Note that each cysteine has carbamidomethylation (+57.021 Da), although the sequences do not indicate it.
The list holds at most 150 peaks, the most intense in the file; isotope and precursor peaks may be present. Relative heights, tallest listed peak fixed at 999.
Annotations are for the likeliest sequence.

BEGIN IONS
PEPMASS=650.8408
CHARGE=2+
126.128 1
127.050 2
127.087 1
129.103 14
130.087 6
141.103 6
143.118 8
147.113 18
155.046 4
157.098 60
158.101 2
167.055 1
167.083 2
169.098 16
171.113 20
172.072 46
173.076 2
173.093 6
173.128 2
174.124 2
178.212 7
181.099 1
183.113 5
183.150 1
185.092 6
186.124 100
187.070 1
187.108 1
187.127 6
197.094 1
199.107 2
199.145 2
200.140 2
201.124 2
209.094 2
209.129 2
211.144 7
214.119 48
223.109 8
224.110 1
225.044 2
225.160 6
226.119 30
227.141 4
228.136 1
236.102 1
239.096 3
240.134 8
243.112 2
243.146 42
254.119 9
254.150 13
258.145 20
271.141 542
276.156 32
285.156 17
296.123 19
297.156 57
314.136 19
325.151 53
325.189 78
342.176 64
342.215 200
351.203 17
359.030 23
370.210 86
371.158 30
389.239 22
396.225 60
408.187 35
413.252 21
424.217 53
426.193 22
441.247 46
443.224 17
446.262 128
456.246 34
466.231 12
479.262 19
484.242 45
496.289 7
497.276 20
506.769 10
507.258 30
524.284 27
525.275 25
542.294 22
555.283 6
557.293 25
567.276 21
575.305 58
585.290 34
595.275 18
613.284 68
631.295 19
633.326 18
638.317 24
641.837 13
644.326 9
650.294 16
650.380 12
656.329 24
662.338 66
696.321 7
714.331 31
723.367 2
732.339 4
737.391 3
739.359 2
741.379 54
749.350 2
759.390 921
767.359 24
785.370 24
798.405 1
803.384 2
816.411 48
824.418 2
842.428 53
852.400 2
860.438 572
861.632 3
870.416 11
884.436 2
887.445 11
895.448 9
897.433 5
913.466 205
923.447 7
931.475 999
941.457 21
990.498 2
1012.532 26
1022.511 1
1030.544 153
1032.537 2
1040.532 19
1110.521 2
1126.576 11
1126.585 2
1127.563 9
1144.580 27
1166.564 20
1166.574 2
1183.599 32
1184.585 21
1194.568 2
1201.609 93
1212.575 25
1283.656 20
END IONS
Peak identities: {"147.113": "y1 +K", "276.156": "y2 +E", "389.239": "y3 +L", "446.262": "y4 +G", "575.305": "y5 +E", "662.338": "y6 +S", "759.390": "y7 +P", "860.438": "y8 +T", "931.475": "y9 +A", "1030.544": "y10 +V", "1144.580": "y11 +N", "1201.609": "y12 +G", "157.098": "b2 +VG", "271.141": "b3 +N", "370.210": "b4 +V", "441.247": "b5 +A", "542.294": "b6 +T", "130.087": "y1-NH3", "258.145": "y2-H2O", "557.293": "y5-H2O", "644.326": "y6-H2O", "741.379": "y7-H2O", "842.428": "y8-H2O", "913.466": "y9-H2O", "1012.532": "y10-H2O", "506.769": "y10-H2O^2+", "507.258": "y10-NH3^2+", "1126.576": "y11-H2O", "1127.563": "y11-NH3", "1183.599": "y12-H2O", "1184.585": "y12-NH3", "424.217": "b5-NH3", "524.284": "b6-H2O", "129.103": "a2", "243.146": "a3", "342.215": "a4", "413.252": "a5", "641.837": "precursor-H2O^2+", "143.118": "internal VA-CO", "167.083": "internal PS-H2O", "171.113": "internal VA", "172.072": "internal GN", "173.093": "internal AT", "181.099": "internal TP-H2O", "185.092": "internal PS", "186.124": "internal NV-CO", "187.070": "internal EG", "199.107": "internal TP", "214.119": "internal NV", "285.156": "internal NVA", "296.123": "internal PSE-H2O", "314.136": "internal PSE", "342.176": "internal GNVA", "371.158": "internal PSEG", "484.242": "internal PSEGL", "613.284": "internal PSEGLE", "158.101": "b2 M+1", "173.076": "internal GN M+1", "187.127": "internal NV-CO M+1"}
Plausible peptides:
1. VGNVATPSEGLEK [99%]
Modifications: none; Elemental formula: C55H93N15O21; Calculated monoisotopic mass: 1299.6670 Da; Mass error: +0.0 ppm; Bonds covered: 12 of 12; Source protein: Heterogeneous nuclear ribonucleoprotein U-like protein 1 (LOC113505054, A0A7E5WSU1); Residues: 471-483; Species: Trichoplusia ni; Residues whose order the peaks leave open: none

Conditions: Species listed for the study: Spodoptera frugiperda and Trichoplusia ni. The sample: strain: High Five; material: cells; extract: tryptic peptides, high pH reversed-phase prefractionated; method: MaxQuant Andromeda peak list, HCD FTMS. Protein digestion was performed with trypsin. Where isotope peaks gave a fragment's charge, it was converted to its singly charged m/z.